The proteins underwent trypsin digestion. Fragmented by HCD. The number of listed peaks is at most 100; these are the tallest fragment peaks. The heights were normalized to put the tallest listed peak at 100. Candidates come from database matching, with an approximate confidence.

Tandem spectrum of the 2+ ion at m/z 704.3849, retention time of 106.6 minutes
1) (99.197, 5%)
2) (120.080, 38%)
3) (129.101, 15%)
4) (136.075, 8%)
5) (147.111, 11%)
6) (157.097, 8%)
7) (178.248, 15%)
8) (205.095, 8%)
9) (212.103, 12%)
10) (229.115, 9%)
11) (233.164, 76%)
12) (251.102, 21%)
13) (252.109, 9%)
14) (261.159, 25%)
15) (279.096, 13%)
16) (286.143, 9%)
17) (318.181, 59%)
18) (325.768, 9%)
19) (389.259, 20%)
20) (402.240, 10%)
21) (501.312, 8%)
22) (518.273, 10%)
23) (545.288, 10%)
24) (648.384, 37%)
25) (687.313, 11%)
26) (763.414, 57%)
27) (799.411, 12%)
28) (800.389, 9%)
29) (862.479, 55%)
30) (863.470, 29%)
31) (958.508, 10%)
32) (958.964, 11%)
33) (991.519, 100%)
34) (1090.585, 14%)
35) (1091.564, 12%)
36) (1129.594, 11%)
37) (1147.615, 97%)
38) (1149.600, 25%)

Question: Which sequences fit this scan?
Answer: LFGVEVDFVNLR
Match probability: 0.99

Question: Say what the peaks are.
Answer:
ion	m/z
y(3) +NLR	402.24
y(4) +V	501.31
y(5) +F	648.38
y(6) +D	763.41
y(7) +V	862.48
y(8) +E	991.52
y(9) +V	1090.59
y(10) +G	1147.62
b(2) +LF	261.16
b(3) +G	318.18
y(10)-H2O	1129.59
a(2)	233.16
internal GV-CO	129.10
internal GV	157.10
imm F	120.08

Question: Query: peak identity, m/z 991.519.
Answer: The peak at m/z 991.519 is the ion y(8), which here means the last 8 residues (EVDFVNLR), charge 1+.

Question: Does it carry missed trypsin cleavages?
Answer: It has none.

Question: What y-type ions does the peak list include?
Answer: y3, y4, y5, y6, y7, y8, y9 and y10.